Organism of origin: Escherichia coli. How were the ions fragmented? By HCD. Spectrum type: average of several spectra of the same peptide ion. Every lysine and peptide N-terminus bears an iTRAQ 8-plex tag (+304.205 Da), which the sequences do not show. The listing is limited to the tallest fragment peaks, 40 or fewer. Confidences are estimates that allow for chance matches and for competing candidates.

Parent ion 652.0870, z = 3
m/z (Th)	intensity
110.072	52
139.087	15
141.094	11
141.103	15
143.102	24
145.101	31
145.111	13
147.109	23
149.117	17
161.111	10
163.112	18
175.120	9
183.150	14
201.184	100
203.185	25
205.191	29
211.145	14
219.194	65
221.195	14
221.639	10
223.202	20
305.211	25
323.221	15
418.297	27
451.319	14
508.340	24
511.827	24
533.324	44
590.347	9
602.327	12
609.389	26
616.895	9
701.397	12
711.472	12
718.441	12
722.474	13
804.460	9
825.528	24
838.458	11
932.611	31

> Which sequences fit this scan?
LDGKPLLTGK, 99%

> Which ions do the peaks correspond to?
tag ion at 305.211, b(1) at 418.297, y(1) at 451.319, y(2) at 508.340, b(4)^2 at 511.827, b(2) at 533.324, b(3) at 590.347, y(3) at 609.389, b(6)^2 at 616.895, y(8)^2 at 711.472, y(4) at 722.474, y(6) at 932.611

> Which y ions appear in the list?
y1, y2, y3, y4, y6 and y8.

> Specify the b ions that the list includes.
b1, b2, b3, b4 and b6.